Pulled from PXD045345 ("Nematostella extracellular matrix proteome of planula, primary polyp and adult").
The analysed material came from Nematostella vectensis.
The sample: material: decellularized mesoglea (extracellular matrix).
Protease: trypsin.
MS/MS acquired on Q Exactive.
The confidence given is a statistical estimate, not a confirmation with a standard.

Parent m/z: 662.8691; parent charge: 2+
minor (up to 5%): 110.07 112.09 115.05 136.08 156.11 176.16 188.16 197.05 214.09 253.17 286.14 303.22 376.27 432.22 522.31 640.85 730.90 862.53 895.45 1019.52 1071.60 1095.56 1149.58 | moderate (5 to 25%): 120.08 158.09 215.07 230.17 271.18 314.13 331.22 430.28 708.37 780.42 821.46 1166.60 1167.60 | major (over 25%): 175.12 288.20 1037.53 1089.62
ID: [TMT6plex]-TVDYITDLR
Confidence: 0.99
Competing matches: nothing close
Mods: a TMT 6/10/11-plex tag on the N-terminus
Molecular formula: C56[13C]4H98N13[15N]O19
Mass error: -0.1 ppm
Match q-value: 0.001
Measured neutral mass: 1323.724 Da
Order not fixed by the main ion series: T6-D7
Assigned peaks:
175.12 y1
288.20 y2
780.42 y6
895.45 y7
331.22 b1
430.28 b2
708.37 b4
821.46 b5
1037.53 b7
158.09 y1-NH3
271.18 y2-NH3
1019.52 b7-H2O
303.22 a1
112.09 immonium R-NH3
136.08 immonium Y
230.17 cleaved tag